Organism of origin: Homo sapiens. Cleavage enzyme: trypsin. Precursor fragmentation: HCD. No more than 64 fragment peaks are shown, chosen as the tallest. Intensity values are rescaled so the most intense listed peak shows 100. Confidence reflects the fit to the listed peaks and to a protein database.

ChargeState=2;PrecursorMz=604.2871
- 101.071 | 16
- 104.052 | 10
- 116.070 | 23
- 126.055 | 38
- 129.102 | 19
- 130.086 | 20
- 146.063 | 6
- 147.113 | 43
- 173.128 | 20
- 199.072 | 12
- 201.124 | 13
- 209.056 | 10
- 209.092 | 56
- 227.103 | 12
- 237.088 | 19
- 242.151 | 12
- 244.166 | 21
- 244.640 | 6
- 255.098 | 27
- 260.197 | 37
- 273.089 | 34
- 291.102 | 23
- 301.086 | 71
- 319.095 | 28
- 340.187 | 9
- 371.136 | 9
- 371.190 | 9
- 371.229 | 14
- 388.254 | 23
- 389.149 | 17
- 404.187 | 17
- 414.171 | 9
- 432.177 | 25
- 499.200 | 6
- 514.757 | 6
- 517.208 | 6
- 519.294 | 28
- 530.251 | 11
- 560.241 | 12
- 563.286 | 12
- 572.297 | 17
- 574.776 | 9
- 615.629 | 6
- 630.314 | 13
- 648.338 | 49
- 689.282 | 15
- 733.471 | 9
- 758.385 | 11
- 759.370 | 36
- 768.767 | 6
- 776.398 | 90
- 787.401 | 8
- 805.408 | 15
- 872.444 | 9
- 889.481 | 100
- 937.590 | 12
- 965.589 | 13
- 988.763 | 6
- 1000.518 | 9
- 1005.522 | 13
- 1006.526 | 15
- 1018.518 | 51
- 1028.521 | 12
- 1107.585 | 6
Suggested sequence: [Acetyl]-M[Oxidation]EIQEMQLK
Est. probability: 50%
Other possibilities: [Acetyl]-M[Oxidation]ELQEMQLK (prob. 50%)
Neutral mass: 1206.560 Da
What each peak is under the best match:
101.071	imm. Q
104.052	imm. M
129.102	y1-H2O
130.086	y1-NH3
147.113	y1
242.151	internal-IQ
255.098	b2-CH4SO
260.197	y2
291.102	a2
301.086	b2-H2O
319.095	b2
371.136	internal-QEM-H2O
371.190	internal-EIQ
371.229	y3-NH3
388.254	y3
389.149	internal-QEM
404.187	a3
414.171	b3-H2O
432.177	b3
517.208	internal-QEMQ
519.294	y4
560.241	b4
648.338	y5
689.282	b5
758.385	y6-H2O
759.370	y6-NH3
776.398	y6
872.444	y7-NH3
889.481	y7
1000.518	y8-H2O
1018.518	y8